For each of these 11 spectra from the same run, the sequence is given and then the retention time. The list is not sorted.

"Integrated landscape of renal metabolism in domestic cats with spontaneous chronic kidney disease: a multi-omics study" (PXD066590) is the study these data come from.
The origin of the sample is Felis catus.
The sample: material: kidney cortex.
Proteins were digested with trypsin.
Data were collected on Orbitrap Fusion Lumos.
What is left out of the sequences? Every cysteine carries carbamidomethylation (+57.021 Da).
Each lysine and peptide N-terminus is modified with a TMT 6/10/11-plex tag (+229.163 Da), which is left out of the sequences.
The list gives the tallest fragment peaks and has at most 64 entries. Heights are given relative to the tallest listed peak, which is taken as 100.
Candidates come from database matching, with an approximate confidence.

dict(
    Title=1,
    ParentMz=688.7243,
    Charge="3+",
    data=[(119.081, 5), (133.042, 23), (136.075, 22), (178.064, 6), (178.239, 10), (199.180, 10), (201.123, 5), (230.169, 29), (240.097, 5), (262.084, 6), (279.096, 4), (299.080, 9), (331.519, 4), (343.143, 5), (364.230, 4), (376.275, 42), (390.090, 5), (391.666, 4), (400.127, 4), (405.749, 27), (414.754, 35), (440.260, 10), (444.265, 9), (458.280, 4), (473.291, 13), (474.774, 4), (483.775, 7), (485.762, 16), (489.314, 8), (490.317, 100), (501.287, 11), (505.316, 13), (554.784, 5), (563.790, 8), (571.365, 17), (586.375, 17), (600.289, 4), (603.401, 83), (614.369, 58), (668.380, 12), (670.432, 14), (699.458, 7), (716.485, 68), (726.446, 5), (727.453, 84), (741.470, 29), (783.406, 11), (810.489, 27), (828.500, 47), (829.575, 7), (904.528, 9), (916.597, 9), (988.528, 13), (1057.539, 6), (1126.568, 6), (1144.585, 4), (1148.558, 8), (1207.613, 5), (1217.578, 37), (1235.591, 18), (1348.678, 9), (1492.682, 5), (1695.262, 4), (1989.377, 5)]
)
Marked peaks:
  376.28 y1
  490.32 y2
  603.40 y3
  716.49 y4
  829.58 y5
  916.60 y6
  444.27 b2
  501.29 b3
  614.37 b4
  727.45 b5
  828.50 b6
  988.53 b7
  1148.56 b8
  1235.59 b9
  1348.68 b10
  586.38 y3-17
  699.46 y4-17
  810.49 b6-18
  1217.58 b9-18
  473.29 a3
  201.12 int(SI)
  262.08 int(TC)
  133.04 imm C(cam)
  230.17 whole tag
Call: VDGLLTCCSILINK
Posterior probability: 99%
Competing matches: none
Retention time: 145.1 min

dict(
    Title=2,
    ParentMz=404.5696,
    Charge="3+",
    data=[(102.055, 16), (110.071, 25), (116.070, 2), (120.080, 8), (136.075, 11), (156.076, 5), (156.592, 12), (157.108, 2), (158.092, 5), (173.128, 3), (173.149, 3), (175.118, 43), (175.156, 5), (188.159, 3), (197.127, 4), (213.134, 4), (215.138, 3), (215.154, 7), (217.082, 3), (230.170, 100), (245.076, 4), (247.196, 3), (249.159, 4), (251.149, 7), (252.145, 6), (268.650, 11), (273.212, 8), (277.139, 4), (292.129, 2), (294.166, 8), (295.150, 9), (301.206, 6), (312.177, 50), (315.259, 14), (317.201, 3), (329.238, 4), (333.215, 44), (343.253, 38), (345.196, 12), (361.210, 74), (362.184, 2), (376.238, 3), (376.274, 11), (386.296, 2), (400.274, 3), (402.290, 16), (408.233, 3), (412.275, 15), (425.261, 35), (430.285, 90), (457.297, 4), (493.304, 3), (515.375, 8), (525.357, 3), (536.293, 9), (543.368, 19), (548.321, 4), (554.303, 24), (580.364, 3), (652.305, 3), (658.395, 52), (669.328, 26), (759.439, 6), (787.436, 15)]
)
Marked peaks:
  175.12 y1
  312.18 y2
  156.59 y2^2+
  425.26 y3
  213.13 y3^2+
  554.30 y4
  669.33 y5
  343.25 b1
  430.29 b2
  543.37 b3
  658.40 b4
  787.44 b5
  157.11 y1-18
  158.09 y1-17
  294.17 y2-18
  295.15 y2-17
  408.23 y3-17
  536.29 y4-18
  268.65 y4-18^2+
  652.31 y5-17
  412.28 b2-18
  525.36 b3-18
  315.26 a1
  402.29 a2
  515.38 a3
  759.44 a5
  217.08 int(DE-28)
  245.08 int(DE)
  251.15 int(LH)
  102.06 imm E
  110.07 imm H
  230.17 whole tag
Call: LSLDELHR
Posterior probability: 99%
Competing matches: none
Retention time: 56.4 min

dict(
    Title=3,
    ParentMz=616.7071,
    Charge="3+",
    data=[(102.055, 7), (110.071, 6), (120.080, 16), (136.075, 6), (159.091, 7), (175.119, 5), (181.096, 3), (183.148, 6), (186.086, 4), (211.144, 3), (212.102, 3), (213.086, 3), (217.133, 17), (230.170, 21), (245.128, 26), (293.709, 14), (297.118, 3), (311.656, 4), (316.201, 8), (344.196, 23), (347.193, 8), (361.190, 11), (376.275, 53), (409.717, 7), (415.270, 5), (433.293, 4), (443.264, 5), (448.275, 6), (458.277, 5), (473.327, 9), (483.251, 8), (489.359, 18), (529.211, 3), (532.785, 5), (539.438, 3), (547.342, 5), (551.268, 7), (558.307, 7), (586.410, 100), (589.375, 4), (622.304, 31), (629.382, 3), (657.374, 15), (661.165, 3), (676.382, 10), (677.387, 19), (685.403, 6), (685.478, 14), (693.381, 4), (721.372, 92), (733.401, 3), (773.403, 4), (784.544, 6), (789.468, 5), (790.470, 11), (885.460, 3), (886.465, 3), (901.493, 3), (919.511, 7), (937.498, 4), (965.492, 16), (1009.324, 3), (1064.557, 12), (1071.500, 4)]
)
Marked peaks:
  376.28 y1
  489.36 y2
  586.41 y3
  293.71 y3^2+
  685.48 y4
  784.54 y5
  551.27 b3
  622.30 b4
  721.37 b5
  965.49 b7
  1064.56 b8
  558.31 b4-64
  657.37 b5-64
  901.49 b7-64
  693.38 a5
  937.50 a7
  183.15 int(PL-28)
  211.14 int(PL)
  217.13 int(PF-28)
  245.13 int(PF)
  344.20 int(VPF)
  443.26 int(VPFV)
  120.08 imm F
  230.17 whole tag
Call: SSM(+15.99)AVPFVVVPLK
Posterior probability: 99%
Competing matches: none
Retention time: 140.7 min

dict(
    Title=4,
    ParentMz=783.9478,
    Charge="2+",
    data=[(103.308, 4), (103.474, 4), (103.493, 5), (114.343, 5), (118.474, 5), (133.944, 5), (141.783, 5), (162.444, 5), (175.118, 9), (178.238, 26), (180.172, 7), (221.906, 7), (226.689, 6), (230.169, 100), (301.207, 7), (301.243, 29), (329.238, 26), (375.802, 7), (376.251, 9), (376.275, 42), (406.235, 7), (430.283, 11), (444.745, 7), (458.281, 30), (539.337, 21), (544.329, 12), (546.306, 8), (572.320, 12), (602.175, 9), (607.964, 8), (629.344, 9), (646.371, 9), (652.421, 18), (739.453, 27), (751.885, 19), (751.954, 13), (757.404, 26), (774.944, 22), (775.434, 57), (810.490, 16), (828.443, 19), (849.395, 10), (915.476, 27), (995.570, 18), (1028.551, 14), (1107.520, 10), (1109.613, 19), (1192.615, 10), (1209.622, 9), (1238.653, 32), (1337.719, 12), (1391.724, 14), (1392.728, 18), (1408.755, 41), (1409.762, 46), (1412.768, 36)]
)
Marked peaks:
  376.28 y1
  539.34 y2
  652.42 y3
  739.45 y4
  810.49 y5
  995.57 y7
  1109.61 y8
  1238.65 y9
  329.24 b1
  458.28 b2
  572.32 b3
  629.34 b4
  757.40 b5
  828.44 b6
  915.48 b7
  1028.55 b8
  546.31 y8-18^2+
  301.24 a1
  430.28 a2
  544.33 a3
  774.94 precursor-18^2+
  775.43 precursor-17^2+
  230.17 whole tag
Call: VENGQASLYK
Posterior probability: 99%
Competing matches: none
Retention time: 46.3 min

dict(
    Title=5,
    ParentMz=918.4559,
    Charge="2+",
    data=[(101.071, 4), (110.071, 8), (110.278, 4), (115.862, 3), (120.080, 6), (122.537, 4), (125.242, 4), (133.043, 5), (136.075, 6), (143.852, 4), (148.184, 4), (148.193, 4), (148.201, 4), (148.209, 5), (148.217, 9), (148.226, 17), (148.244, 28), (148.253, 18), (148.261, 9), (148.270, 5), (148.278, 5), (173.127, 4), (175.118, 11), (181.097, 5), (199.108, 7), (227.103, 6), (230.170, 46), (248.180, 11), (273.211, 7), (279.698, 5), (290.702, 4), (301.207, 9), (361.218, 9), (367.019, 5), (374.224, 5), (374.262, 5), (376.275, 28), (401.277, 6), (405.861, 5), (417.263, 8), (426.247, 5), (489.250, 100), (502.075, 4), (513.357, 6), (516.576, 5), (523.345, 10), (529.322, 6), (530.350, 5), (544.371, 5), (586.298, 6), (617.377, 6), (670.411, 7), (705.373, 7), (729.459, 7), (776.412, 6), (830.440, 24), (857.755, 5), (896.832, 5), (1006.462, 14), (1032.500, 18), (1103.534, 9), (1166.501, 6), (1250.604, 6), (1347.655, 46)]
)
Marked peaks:
  376.28 y1
  523.35 y2
  670.41 y3
  830.44 y4
  1032.50 y6
  1103.53 y7
  1250.60 y8
  1347.66 y9
  374.22 b2
  489.25 b3
  586.30 b4
  1006.46 b8
  1166.50 b9
  120.08 imm F
  133.04 imm C(cam)
  230.17 whole tag
Call: GSDPFASDCFFK
Posterior probability: 99%
Competing matches: none
Retention time: 130.6 min

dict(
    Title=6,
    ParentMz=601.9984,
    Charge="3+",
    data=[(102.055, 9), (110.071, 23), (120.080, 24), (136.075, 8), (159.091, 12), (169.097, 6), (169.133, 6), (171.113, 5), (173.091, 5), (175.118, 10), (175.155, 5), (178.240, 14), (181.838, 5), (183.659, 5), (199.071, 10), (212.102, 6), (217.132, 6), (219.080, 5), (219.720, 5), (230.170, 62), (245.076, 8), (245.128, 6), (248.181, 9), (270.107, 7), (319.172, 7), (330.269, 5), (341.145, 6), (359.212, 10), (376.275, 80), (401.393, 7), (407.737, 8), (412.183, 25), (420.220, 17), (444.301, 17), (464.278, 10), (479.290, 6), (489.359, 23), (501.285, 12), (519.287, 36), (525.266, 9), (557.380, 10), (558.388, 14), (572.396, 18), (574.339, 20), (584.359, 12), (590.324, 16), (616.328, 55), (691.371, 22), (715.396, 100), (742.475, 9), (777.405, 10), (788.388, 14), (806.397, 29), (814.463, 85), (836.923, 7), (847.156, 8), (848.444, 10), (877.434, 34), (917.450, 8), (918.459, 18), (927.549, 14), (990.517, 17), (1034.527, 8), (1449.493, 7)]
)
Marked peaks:
  175.12 y1
  319.17 y3
  420.22 y4
  519.29 y5
  590.32 y6
  691.37 y7
  806.40 y8
  877.43 y9
  990.52 y10
  359.21 b1
  616.33 b3
  715.40 b4
  814.46 b5
  927.55 b6
  788.39 y8-18
  171.11 int(AV)
  173.09 int(TA)
  102.06 imm E
  159.09 imm W
  230.17 whole tag
Call: EWAVVLADTAVTSGR
Posterior probability: 99%
Competing matches: none
Retention time: 144.6 min

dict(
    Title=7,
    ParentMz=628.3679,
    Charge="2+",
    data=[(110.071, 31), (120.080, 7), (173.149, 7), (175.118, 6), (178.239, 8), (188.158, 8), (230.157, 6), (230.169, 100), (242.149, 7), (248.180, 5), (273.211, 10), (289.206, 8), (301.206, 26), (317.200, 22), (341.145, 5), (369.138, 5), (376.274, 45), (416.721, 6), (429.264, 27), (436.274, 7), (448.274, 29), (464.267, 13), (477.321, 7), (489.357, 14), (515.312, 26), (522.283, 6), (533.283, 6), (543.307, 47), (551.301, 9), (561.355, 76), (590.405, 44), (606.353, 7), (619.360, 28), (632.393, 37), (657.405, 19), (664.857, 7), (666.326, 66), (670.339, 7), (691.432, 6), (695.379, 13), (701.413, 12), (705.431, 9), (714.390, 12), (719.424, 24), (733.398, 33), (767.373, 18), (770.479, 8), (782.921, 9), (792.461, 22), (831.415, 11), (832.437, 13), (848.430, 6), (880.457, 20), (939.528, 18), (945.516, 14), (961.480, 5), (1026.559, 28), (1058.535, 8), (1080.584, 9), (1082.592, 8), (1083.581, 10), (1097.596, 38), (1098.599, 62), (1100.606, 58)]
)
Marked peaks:
  376.27 y1
  489.36 y2
  590.41 y3
  705.43 y4
  792.46 y5
  939.53 y6
  317.20 b1
  464.27 b2
  551.30 b3
  666.33 b4
  767.37 b5
  880.46 b6
  289.21 a1
  436.27 a2
  619.36 precursor-18^2+
  120.08 imm F
  230.17 whole tag
Call: SFSDTLK
Posterior probability: 99%
Competing matches: none
Retention time: 60.2 min

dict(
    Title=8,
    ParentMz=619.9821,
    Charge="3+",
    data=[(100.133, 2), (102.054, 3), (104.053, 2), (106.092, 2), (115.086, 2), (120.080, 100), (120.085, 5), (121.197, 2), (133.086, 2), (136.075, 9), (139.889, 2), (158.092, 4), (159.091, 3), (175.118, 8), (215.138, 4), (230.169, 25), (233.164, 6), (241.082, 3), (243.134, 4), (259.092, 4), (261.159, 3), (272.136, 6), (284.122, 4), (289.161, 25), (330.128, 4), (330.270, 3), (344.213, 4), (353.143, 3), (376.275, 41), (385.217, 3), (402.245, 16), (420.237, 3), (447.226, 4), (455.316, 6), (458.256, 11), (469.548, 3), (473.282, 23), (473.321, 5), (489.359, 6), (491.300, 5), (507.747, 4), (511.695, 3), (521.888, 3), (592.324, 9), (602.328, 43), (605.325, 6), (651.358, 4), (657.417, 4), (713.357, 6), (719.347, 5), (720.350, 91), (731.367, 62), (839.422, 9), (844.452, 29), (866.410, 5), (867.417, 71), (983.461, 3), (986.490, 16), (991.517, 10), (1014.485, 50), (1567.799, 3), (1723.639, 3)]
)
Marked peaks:
  175.12 y1
  289.16 y3
  402.25 y4
  473.28 y5
  602.33 y6
  731.37 y7
  844.45 y8
  991.52 y9
  344.21 b1
  458.26 b2
  605.33 b3
  720.35 b4
  867.42 b5
  1014.49 b6
  158.09 y1-17
  272.14 y3-17
  385.22 y4-17
  713.36 y7-18
  839.42 a5
  986.49 a6
  215.14 int(IE-28)
  233.16 int(FI-28)
  241.08 int(EE-18)
  243.13 int(IE)
  259.09 int(EE)
  261.16 int(FI)
  330.13 int(EEA)
  102.05 imm E
  120.08 imm F
  230.17 whole tag
Call: NNFDFFIEEALGGR
Posterior probability: 99%
Competing matches: none
Retention time: 156.9 min

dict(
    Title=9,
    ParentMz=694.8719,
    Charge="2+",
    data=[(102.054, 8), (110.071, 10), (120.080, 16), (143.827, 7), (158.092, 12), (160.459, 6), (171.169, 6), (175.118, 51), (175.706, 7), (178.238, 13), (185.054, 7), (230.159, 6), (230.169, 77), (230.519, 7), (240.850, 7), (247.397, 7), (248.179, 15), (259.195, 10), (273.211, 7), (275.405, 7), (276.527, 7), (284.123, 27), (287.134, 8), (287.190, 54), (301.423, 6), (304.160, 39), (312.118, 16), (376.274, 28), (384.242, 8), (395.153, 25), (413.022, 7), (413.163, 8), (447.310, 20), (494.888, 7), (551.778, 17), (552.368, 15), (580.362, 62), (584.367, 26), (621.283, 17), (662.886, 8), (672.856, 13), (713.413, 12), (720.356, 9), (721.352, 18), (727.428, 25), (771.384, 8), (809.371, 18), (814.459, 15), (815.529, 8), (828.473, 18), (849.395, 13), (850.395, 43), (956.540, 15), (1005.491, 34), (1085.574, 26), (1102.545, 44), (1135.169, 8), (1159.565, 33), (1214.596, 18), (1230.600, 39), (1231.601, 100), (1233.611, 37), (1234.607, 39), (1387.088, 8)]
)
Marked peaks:
  175.12 y1
  304.16 y2
  809.37 y6
  1005.49 y8
  1102.55 y9
  551.78 y9^2+
  287.19 b1
  384.24 b2
  580.36 b4
  727.43 b5
  828.47 b6
  956.54 b7
  1085.57 b8
  158.09 y1-17
  287.13 y2-17
  259.20 a1
  552.37 a4
  102.05 imm E
  120.08 imm F
  230.17 whole tag
Call: GPPVFTQEER
Posterior probability: 99%
Competing matches: none
Retention time: 44.1 min

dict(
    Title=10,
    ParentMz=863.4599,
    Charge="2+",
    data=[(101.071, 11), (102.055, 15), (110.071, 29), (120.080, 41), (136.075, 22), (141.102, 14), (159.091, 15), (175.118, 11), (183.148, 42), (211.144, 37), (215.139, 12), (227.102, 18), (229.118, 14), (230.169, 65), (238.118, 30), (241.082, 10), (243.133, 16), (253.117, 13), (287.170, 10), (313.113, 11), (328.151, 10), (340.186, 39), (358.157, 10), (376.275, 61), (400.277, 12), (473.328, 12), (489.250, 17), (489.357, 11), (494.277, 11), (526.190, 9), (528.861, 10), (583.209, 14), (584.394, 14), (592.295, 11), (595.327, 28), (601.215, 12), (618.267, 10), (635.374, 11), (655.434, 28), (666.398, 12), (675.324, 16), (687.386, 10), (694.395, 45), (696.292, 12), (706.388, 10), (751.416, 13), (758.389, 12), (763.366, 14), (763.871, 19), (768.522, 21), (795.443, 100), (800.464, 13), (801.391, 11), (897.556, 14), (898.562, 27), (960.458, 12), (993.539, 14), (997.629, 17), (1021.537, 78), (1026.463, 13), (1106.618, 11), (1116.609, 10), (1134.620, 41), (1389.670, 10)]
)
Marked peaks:
  253.12 y2
  592.30 y5
  494.28 b2
  595.33 b3
  694.40 b4
  795.44 b5
  1021.54 b7
  1134.62 b8
  1116.61 b8-18
  666.40 a4
  993.54 a7
  328.15 int(TPE)
  340.19 int(PEL)
  102.06 imm E
  120.08 imm F
  136.08 imm Y
  230.17 whole tag
Call: YTTVTPELPIEFS
Posterior probability: 99%
Competing matches: none
Retention time: 156.3 min

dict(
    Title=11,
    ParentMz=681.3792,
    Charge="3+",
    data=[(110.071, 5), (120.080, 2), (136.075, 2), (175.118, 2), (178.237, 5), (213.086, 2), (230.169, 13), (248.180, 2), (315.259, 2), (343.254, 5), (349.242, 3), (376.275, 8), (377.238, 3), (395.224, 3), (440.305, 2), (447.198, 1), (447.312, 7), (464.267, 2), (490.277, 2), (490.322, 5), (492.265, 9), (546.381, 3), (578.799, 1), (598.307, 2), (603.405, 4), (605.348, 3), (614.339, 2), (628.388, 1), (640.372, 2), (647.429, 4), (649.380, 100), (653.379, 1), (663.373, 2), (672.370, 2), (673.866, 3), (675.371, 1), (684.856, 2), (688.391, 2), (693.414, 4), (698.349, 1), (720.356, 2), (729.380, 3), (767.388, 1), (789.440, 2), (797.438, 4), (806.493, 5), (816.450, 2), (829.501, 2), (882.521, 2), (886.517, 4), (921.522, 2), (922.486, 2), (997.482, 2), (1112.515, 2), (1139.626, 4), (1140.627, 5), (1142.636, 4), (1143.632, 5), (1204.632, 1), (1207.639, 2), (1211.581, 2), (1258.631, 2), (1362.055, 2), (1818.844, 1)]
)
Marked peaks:
  376.28 y1
  447.31 y2
  546.38 y3
  647.43 y4
  578.80 y8^2+
  720.36 y11^2+
  343.25 b1
  490.32 b2
  603.41 b3
  829.50 b5
  886.52 b6
  1258.63 b9
  698.35 b10^2+
  598.31 y9-18^2+
  315.26 a1
  675.37 precursor-18^3+
  110.07 imm H
  120.08 imm F
  230.17 whole tag
Call: LFLPEGPCDHTVAK
Posterior probability: 99%
Competing matches: none
Retention time: 102.1 min